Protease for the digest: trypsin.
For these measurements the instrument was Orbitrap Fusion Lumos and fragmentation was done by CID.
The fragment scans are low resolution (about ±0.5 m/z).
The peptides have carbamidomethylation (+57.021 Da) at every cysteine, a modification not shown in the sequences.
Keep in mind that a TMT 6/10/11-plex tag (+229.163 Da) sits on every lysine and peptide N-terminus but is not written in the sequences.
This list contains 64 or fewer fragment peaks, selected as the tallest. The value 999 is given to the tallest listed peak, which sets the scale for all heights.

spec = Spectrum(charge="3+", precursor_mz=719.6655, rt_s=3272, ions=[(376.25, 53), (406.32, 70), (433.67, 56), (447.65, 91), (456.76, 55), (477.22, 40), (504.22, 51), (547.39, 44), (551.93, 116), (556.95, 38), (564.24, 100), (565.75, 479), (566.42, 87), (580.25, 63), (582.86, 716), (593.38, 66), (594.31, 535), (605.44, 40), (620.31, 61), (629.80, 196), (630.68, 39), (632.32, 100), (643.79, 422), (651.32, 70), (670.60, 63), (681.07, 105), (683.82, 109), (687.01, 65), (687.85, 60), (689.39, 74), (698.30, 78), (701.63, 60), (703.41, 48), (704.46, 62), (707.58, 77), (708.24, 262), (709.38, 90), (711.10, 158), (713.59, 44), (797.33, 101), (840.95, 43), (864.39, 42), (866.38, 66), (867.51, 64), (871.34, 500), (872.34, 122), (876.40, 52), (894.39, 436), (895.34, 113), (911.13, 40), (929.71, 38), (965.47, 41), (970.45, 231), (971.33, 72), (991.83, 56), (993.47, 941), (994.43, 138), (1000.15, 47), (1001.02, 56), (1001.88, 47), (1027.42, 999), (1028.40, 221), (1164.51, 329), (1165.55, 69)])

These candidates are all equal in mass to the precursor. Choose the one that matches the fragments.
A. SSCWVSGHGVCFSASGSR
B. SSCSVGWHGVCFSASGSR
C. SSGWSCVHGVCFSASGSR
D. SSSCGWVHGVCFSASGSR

Candidate D. Per candidate, the matched b and y ions number 18 for A, 19 for B, 19 for C and 21 for D.

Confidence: confident, 99%
Ion assignments: {"376.25": "a2", "406.32": "y4", "447.65": "b6^2", "477.22": "y5", "564.24": "y6", "565.75": "b8^2", "582.86": "y11^2", "594.31": "b9^2", "632.32": "y12^2", "643.79": "b10^2", "651.32": "b4", "708.24": "b5", "709.38": "b5 iso1", "797.33": "b12^2", "840.95": "b13^2", "866.38": "a6", "871.34": "y8", "872.34": "y8 iso1", "894.39": "b6", "895.34": "b6 iso1", "965.47": "a7", "970.45": "y9", "971.33": "y9 iso1", "993.47": "b7", "994.43": "b7 iso1", "1027.42": "y10", "1028.40": "y10 iso1", "1164.51": "y11", "1165.55": "y11 iso1"}